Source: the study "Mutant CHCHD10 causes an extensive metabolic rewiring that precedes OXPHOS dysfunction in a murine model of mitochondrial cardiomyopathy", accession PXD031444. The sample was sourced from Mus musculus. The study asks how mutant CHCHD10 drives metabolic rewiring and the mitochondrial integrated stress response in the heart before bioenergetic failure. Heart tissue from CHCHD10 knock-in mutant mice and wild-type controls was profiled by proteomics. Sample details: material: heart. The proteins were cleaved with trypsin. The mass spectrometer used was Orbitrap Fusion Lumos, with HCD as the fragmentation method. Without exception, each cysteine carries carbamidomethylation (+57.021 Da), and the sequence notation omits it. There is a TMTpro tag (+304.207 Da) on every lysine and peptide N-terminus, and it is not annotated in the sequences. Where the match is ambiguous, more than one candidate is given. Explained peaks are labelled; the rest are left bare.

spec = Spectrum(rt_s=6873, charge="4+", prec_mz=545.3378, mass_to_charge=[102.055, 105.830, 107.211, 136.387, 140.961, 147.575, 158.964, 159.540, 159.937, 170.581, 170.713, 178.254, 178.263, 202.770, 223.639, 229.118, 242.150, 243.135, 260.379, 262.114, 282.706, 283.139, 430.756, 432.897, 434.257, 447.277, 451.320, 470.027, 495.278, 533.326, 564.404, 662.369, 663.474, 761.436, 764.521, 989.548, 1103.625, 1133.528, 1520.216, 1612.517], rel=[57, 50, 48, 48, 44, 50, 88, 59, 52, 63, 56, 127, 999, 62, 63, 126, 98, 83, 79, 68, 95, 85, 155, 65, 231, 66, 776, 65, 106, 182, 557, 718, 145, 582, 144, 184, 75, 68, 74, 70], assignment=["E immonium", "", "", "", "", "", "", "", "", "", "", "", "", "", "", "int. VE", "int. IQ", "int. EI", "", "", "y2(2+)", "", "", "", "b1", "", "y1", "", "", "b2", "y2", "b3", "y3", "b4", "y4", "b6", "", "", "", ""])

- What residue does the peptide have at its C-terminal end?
  K (lysine).

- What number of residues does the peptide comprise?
  Residues: 14.

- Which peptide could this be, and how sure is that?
  EVEVVEIIQATVIK
ID confidence: firm